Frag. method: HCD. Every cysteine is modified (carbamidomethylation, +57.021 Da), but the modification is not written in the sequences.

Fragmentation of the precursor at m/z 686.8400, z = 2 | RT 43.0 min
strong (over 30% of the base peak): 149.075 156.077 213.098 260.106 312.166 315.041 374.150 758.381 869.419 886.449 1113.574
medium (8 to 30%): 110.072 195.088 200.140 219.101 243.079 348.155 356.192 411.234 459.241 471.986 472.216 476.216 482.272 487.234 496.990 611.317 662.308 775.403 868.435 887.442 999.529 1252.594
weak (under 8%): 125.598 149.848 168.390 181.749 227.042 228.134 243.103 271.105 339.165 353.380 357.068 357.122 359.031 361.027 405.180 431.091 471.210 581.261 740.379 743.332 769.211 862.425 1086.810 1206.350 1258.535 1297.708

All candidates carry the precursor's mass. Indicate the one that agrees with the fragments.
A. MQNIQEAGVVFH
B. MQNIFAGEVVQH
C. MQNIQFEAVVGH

Select C (MQNIQFEAVVGH).

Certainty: almost certain, 99%
Fragment annotation: 110.072 is imm H; 156.077 is y1; 195.088 is y2-H2O; 200.140 is NI-CO internal; 213.098 is y2; 228.134 is NI internal; 243.079 is b2-NH3; 260.106 is b2; 312.166 is y3; 348.155 is FEA internal; 356.192 is QNI internal; 357.122 is b3-NH3; 374.150 is b3; 405.180 is QFE internal; 411.234 is y4; 459.241 is a4; 476.216 is QFEA internal; 482.272 is y5; 487.234 is b4; 611.317 is y6; 740.379 is y7-H2O; 758.381 is y7; 868.435 is y8-H2O; 869.419 is y8-NH3; 886.449 is y8; 999.529 is y9; 1113.574 is y10